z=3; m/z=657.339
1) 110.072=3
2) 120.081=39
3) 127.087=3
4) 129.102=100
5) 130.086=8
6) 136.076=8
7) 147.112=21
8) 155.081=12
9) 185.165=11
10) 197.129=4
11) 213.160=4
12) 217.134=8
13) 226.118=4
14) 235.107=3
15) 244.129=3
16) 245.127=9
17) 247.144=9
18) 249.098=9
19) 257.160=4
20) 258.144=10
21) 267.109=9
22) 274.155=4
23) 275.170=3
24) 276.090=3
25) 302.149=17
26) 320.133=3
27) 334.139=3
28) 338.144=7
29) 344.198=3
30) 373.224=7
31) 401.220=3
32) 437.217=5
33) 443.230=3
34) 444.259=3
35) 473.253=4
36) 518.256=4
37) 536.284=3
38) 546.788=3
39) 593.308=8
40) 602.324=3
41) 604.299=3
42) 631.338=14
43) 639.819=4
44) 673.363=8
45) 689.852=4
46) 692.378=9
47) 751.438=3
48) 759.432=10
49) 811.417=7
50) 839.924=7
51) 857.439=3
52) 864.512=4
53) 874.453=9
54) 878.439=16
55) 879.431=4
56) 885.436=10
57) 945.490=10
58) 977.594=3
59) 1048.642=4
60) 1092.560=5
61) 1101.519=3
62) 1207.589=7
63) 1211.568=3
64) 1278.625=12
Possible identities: {"KYGPFVADFADKLNEQK": "firm"}
Modifications: none
Elemental formula: C91H136N22O27
Matched intensity: 76%
Cleavages seen: 13 of 16
Source protein: ATP synthase peripheral stalk subunit b, mitochondrial (ATP5PB, P24539)
Residues: 115-131
Species: Homo sapiens
Precursor neutral mass: 1968.995 Da
Order not fixed by the main ion series: K1-Y2, P4-F5, N14-E15
Labelled peaks: y1-H2O 129.102, imm F 120.081, y1 147.112, internal-GPF 302.149, b8 878.439, y5 631.338, y11 1278.625, internal-GP 155.081, y2-NH3 258.144, y8 945.490, y6 759.432, y7 874.453, internal-FV 247.144, internal-PF 245.127, b6 692.378, y1-NH3 130.086, b5 593.308, imm Y 136.076, internal-PF-CO 217.134, y10 1207.589, y14++ 811.417, y15++ 839.924, y9 1092.560, b2-H2O 274.155, y2-H2O 257.160, y11++ 639.819, y8++ 473.253, y4 518.256, y2 275.170, internal-GPFV 401.220, y9++ 546.788, internal-GP-CO 127.087, y10++ 604.299, internal-PFV 344.198, internal-DK 244.129, internal-ADF 334.139, y7-NH3 857.439, b11 1211.568
Probably co-isolated: EHALLAYTLGVK, charge 2, m/z 657.87; its peaks: b2 267.109, b3 338.144, y7 751.438, y8 864.512, y9 977.594, y10 1048.642

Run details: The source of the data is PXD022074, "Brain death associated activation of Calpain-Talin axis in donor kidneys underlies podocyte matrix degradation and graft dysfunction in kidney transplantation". Material from Homo sapiens was analysed. Conditions of this sample: run type: fraction series; material: kidney cortex biopsy, pooled; fraction: gel slice 20. Protease used: trypsin. What were the spectra measured on? Q Exactive HF.